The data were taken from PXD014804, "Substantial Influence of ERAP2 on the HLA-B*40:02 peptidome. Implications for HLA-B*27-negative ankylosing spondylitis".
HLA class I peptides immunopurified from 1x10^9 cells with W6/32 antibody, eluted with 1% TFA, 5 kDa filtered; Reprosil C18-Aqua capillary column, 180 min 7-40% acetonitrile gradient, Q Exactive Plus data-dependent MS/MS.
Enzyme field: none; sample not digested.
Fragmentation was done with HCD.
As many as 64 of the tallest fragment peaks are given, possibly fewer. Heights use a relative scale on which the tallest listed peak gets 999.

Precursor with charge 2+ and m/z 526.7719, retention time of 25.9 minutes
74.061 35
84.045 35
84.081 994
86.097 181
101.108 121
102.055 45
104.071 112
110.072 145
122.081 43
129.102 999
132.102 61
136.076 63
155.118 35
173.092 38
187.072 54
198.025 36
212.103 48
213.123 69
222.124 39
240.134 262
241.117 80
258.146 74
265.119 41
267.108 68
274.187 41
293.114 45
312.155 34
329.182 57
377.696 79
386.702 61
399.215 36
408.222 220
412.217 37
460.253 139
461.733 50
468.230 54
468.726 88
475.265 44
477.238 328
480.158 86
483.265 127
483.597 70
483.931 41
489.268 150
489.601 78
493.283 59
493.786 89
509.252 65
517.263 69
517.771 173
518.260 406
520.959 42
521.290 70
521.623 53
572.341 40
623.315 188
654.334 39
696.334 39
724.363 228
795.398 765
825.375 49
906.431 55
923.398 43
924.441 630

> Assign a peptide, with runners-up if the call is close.
1) KEATYGERV - 99%

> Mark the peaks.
{"immonium T": 74.061, "immonium E-H2O": 84.045, "immonium K-NH3": 84.081, "a1": 101.108, "immonium E": 102.055, "immonium Y": 136.076, "b2-H2O": 240.134, "b2-NH3": 241.117, "b2": 258.146, "y2": 274.187, "b3": 329.182, "b4-H2O": 412.217, "y4": 460.253, "b8++": 468.230, "parent-H2O++": 517.771, "parent-NH3++": 518.260, "y5": 623.315, "y6": 724.363, "y7": 795.398, "y8-H2O": 906.431, "y8": 924.441}

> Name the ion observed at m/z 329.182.
The ion b3 accounts for m/z 329.182: the first 3 residues (KEA), charge 1+.

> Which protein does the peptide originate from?
Ribonucleoside-diphosphate reductase subunit M2 (RRM2, P31350), residues 217 to 225.

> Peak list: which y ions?
y2, y4, y5, y6, y7 and y8.